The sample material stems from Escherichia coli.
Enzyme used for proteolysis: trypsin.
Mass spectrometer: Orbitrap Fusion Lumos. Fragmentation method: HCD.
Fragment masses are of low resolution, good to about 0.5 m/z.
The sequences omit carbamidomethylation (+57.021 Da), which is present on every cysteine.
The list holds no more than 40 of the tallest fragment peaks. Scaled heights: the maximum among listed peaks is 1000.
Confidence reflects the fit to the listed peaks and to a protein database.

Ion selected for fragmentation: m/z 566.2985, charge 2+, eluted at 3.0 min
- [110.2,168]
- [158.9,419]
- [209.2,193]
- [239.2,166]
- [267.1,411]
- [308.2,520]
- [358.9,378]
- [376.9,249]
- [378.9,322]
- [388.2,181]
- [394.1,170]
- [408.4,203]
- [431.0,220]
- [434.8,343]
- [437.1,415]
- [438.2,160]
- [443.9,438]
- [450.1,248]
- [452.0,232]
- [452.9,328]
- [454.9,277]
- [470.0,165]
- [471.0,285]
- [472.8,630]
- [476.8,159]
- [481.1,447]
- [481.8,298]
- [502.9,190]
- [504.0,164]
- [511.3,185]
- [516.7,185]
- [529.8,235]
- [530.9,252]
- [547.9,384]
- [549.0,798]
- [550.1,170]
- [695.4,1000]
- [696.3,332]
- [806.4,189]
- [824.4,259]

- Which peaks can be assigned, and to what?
  511.3: y4
695.4: y6
824.4: y7
481.1: y8 2+
516.7: y9 2+
308.2: b3
437.1: b4
443.9: b8 2+
806.4: y7-H2O
110.2: Imm-H
438.2: b4 isotope
696.3: y6 isotope

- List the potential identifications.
  VAHEPSHQVK (prob. 0.99)

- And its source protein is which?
  Uncharacterized HTH-type transcriptional regulator YgbI (ygbI, P52598), residues 62 to 71.

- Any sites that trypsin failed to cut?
  Missed cleavages: none.